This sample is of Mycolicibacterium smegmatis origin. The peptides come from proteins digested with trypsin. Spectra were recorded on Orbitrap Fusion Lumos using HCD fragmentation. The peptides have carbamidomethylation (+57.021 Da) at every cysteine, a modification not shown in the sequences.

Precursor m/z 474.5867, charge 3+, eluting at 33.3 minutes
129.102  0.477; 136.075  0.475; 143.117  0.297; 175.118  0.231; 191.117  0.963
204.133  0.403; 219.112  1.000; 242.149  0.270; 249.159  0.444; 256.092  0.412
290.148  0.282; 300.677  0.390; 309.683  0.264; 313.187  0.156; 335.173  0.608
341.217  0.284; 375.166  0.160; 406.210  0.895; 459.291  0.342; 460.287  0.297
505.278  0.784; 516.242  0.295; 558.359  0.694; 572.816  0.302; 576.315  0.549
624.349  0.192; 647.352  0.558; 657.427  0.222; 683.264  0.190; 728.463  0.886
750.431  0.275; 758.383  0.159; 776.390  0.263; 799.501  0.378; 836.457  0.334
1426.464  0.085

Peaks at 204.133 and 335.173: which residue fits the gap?
The step is 131.040; methionine (M) has residue mass 131.040 and matches it.

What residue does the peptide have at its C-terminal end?
Lysine [K].

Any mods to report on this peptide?
No, none to report.

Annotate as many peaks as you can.
| m/z | ion |
|---|---|
| 129.10 | y1-H2O |
| 204.13 | y2 |
| 242.15 | internal AAV |
| 313.19 | internal AAVA |
| 335.17 | y3 |
| 406.21 | y4 |
| 505.28 | y5 |
| 516.24 | b4-NH3 |
| 576.32 | y6 |
| 647.35 | y7 |
| 776.39 | y8 |

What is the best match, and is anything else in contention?
QKEFIEAAVAMGK (very strong, 99%)
Looks chimeric with: FAAVVALQK, 2+, precursor 473.79. Ions: b2 219.11, b3 290.15, y4 459.29, y5 558.36, y6 657.43, y7 728.46, y8 799.50